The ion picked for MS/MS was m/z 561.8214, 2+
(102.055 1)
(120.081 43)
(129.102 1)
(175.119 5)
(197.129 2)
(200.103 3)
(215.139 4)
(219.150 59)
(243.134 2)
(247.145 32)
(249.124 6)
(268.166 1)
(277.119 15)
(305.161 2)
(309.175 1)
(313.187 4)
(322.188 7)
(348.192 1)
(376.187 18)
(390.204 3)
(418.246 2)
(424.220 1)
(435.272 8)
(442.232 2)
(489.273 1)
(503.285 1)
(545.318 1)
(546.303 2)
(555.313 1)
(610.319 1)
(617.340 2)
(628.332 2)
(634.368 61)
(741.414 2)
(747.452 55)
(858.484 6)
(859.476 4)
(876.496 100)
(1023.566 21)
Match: VFEIAQIFR
ID confidence: 99%
Modifications: none | Molecular formula: C54H83N13O13 | Monoisotopic mass: 1121.6233 Da | Intensity explained: 98% | Bond coverage: 7 of 8 | Taxon: Methanococcus maripaludis | Neutral mass: 1121.628 Da | Order not fixed by the main ion series: A5-Q6
Interpreted peaks:
102.055 → immonium E
120.081 → immonium F
175.119 → y1+
200.103 → int. AQ
215.139 → int. EI-CO
219.150 → a2+
243.134 → int. EI
247.145 → b2+
249.124 → int. FE-CO
277.119 → int. FE
305.161 → y2-NH3+
309.175 → y5-NH3++
313.187 → int. IAQ
322.188 → y2+
348.192 → a3+
376.187 → b3+
390.204 → int. FEI
418.246 → y3-NH3+
435.272 → y3+
442.232 → int. EIAQ
489.273 → b4+
503.285 → y8-H2O++
545.318 → y4-H2O+
546.303 → y4-NH3+
617.340 → y5-NH3+
634.368 → y5+
747.452 → y6+
858.484 → y7-H2O+
859.476 → y7-NH3+
876.496 → y7+
1023.566 → y8+

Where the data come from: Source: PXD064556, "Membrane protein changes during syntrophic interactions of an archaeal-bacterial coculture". The study's record names Nitratidesulfovibrio vulgaris str. Hildenborough and Methanococcus maripaludis S2. Recorded for this sample: treatment: monoculture; material: whole cells; medium: CCMA medium, anaerobic, 37 °C; time: stationary phase. Digestion of the proteins employed trypsin. Tandem mass spectra were obtained on Orbitrap Exploris 480 by means of HCD fragmentation.